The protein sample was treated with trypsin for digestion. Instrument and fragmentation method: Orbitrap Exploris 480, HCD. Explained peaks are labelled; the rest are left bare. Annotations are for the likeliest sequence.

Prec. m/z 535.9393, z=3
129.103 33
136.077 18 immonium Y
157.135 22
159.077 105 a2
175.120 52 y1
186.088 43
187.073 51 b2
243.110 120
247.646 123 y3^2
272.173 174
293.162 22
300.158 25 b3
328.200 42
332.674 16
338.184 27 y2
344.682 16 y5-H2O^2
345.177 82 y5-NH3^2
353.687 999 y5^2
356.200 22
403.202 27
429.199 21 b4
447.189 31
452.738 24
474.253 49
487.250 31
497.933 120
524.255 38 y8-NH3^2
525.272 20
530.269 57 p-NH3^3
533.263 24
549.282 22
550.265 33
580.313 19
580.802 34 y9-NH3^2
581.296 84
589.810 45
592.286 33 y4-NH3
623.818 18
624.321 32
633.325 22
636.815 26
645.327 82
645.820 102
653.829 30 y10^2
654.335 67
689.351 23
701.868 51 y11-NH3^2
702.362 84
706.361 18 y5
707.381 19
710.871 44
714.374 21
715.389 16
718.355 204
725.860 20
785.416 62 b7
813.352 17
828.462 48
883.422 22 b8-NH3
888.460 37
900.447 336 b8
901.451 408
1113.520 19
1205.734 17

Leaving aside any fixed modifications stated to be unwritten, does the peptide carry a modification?
No, none to report.

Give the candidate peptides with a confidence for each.
#1 DALEISRDPDRYR | 0.99

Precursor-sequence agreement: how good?
The m/z should be 535.9375 in theory, so the error is +3.4 ppm.